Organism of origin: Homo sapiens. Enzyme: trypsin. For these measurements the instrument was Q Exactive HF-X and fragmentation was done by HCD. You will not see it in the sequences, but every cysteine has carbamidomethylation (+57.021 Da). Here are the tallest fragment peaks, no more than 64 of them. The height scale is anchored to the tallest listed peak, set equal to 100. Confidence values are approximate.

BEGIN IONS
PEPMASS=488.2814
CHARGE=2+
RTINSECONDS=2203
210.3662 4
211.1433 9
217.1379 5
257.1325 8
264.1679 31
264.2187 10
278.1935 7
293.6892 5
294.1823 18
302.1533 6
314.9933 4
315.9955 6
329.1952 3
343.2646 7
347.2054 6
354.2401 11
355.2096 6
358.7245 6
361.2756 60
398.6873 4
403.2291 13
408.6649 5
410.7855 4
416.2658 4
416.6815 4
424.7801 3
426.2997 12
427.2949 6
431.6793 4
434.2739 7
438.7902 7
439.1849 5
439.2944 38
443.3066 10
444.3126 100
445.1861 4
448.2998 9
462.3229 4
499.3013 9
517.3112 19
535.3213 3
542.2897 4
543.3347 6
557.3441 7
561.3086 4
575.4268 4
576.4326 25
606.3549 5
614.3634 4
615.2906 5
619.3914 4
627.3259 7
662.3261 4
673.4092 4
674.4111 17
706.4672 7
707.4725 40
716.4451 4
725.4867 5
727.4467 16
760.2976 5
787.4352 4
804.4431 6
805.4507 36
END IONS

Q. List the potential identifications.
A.
1) GLMK[+4.0251]T[+79.9663]PLK[+4.0251], probability 99%

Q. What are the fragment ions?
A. PL internal 211.14; MK[+4.0251] internal 264.17; b3 302.15; y5-NH3++ 329.20; y3-H2O 343.26; y6-H3PO4++ 354.24; y3 361.28; y6++ 403.23; y7-H3PO4++ 410.79; b4-H2O 416.27; b4 434.27; p-H3PO4++ 439.29; y4-H3PO4 444.31; MK[+4.0251]T[+79.9663] internal 445.19; b5-H3PO4 517.31; y4 542.29; y5-H3PO4 576.43; b6-H3PO4 614.36; b5 615.29; y5 674.41; y6-H3PO4 707.47; b7-H3PO4 727.45; y6-H2O 787.44; y6 805.45

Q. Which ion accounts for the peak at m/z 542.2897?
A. The peak at m/z 542.2897 comes from y4, that is, the last 4 residues (TPLK), charge 1+.

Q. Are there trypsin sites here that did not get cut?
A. No missed cleavages.